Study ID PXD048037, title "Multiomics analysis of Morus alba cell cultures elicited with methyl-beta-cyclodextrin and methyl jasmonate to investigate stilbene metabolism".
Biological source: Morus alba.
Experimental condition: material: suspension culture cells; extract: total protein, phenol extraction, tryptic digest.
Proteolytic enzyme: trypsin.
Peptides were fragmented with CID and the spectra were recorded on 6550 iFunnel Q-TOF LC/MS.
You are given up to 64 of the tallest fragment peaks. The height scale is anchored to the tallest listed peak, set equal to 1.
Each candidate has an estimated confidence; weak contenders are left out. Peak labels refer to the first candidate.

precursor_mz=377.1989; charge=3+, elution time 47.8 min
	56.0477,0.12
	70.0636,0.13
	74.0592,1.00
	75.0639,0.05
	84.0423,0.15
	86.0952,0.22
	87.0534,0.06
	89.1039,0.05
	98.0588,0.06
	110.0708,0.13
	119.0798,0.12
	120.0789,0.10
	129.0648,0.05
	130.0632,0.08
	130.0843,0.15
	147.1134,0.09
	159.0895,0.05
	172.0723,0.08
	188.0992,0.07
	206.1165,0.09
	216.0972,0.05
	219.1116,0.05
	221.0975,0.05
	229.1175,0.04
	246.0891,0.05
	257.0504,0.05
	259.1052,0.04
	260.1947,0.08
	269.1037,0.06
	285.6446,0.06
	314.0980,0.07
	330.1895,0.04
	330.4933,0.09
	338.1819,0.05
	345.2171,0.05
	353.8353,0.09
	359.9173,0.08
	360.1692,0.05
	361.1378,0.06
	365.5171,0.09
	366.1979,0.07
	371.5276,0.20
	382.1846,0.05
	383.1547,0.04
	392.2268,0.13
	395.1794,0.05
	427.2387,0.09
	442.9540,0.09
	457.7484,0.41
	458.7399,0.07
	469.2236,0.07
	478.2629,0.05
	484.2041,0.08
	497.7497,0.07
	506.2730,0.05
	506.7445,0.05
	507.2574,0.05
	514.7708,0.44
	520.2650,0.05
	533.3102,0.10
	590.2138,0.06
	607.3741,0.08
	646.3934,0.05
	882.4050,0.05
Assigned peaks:
74.06: y1^2
86.10: L/I immonium
110.07: H immonium
130.08: y1-17
147.11: y1
159.09: W immonium
216.10: b2
246.09: internal NM
260.19: y2
338.18: internal HLS
371.53: precursor-17^3
392.23: y6^2
457.75: y7^2
469.22: internal MHLS
484.20: b4
514.77: y8^2
533.31: y4
646.39: y5
Match: TNMHLSWIK, probability 0.99
Modifications: none
Molecular formula: C51H80N14O13S
Monoisotopic mass: 1128.5750 Da
Backbone bonds with an ion: 7 of 8
Stretches of unproven order: S6-W7